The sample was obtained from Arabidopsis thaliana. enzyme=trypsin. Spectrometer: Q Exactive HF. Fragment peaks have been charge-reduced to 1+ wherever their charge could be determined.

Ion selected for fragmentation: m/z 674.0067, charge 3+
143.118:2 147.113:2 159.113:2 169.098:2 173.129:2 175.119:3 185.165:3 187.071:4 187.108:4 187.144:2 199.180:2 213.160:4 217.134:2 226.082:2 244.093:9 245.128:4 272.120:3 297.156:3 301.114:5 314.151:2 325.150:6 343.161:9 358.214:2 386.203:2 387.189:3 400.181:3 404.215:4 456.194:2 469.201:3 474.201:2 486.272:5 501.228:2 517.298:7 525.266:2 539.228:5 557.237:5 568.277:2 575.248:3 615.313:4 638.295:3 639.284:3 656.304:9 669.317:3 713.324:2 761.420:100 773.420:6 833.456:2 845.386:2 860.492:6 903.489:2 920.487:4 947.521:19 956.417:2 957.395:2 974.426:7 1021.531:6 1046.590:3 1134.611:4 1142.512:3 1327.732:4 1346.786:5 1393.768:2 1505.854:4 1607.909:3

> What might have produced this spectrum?
ENVMTVGGGEVSVPFLQEK, probability 99%

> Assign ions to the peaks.
147.113 = y1 +K | 404.215 = y3 +QE | 517.298 = y4 +L | 761.420 = y6 +PF | 860.492 = y7 +V | 947.521 = y8 +S | 1046.590 = y9 +V | 244.093 = b2 +EN | 343.161 = b3 +V | 474.201 = b4 +M | 575.248 = b5 +T | 845.386 = b9 | 974.426 = b10 +E | 386.203 = y3-H2O | 387.189 = y3-NH3 | 226.082 = b2-H2O | 325.150 = b3-H2O | 456.194 = b4-H2O | 557.237 = b5-H2O | 656.304 = b6-H2O | 713.324 = b7-H2O | 956.417 = b10-H2O | 957.395 = b10-NH3 | 1142.512 = b12-H2O | 159.113 = internal VS-CO | 169.098 = internal VS-H2O | 187.071 = internal GE | 187.108 = internal VS | 217.134 = internal PF-CO | 245.128 = internal PF | 301.114 = internal GGGE | 358.214 = internal PFL | 486.272 = internal PFLQ | 615.313 = internal PFLQE